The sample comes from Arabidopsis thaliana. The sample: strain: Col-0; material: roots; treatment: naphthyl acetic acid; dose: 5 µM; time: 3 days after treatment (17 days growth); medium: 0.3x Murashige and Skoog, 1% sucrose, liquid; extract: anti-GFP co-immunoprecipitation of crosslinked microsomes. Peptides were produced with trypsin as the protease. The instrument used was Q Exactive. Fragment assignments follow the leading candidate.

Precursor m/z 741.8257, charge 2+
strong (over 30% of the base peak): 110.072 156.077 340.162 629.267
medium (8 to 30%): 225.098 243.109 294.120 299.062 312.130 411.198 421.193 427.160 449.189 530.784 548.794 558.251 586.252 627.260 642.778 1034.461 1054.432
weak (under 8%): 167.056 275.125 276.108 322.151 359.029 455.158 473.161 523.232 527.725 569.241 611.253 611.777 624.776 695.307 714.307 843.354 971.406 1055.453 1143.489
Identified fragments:
156.077	y(1)
110.072	imm. H
340.162	y(3)
243.109	y(2)
312.130	b(3)
449.189	b(4)
586.252	b(5)
421.193	a(4)
1034.461	y(9)
411.198	y(4)
225.098	y(2)-H2O
294.120	b(3)-H2O
558.251	a(5)
843.354	b(7)
322.151	y(3)-H2O
275.125	int HH
971.406	b(8)
527.725	b(9)-H2O++
1143.489	b(10)
611.777	b(11)-H2O++
714.307	b(6)
Peptide call: SSHHHQEQTAPSH - confident
Modifications: none; Error: -1.9 ppm; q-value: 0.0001